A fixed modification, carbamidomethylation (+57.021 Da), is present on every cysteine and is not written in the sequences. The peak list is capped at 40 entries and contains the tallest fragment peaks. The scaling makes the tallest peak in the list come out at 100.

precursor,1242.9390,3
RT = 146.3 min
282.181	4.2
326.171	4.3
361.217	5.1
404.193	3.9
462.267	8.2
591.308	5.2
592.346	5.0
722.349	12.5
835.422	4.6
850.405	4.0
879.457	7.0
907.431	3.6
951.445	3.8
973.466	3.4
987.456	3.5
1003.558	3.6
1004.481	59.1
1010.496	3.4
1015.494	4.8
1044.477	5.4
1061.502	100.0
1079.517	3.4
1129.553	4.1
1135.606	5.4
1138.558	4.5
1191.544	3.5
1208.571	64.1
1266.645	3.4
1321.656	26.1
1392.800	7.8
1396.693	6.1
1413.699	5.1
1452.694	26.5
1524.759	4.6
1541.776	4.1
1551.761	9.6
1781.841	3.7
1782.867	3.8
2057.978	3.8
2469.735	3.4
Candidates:
1) QKPALASGGPIDMFGAQFETEVMLFGPGQMETSVR (0.99)
Chemical formula: C164H256N42O51S3
Precursor error: +1.6 ppm
Cleavages seen: 17 of 34
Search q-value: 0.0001
Source protein: 3-hydroxyanthranilate 3,4-dioxygenase (HAAO, A0A671V7P0)
Species: Sparus aurata
Measured neutral mass: 3725.795 Da
Residues the ladder does not order: Q1-D12, F14-A16, F18-E19, T20-E21, S33-R35
Annotation: 361.22 y(3); 462.27 y(4); 591.31 y(5); 722.35 y(6); 850.41 y(7); 907.43 y(8); 1004.48 y(9); 1061.50 y(10); 1208.57 y(11); 1321.66 y(12); 1452.69 y(13); 1551.76 y(14); 1781.84 y(16); 2057.98 y(18); 1135.61 b(12); 1266.65 b(13); 1541.78 b(16); 835.42 b(17)^2; 973.47 b(19)^2; 987.46 y(9)-NH3; 1044.48 y(10)-NH3; 1191.54 y(11)-NH3; 592.35 b(6)-NH3; 1003.56 b(11)-NH3; 1396.69 b(14)-NH3; 1524.76 b(16)-NH3; 1015.49 b(20)-NH3^2; 1079.52 b(21)-H2O^2; 282.18 internal-PAL; 326.17 internal-PID; 404.19 internal-FGAQ

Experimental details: The specimen is from Sparus aurata. Digestion enzyme: trypsin. Spectra were acquired on Q Exactive.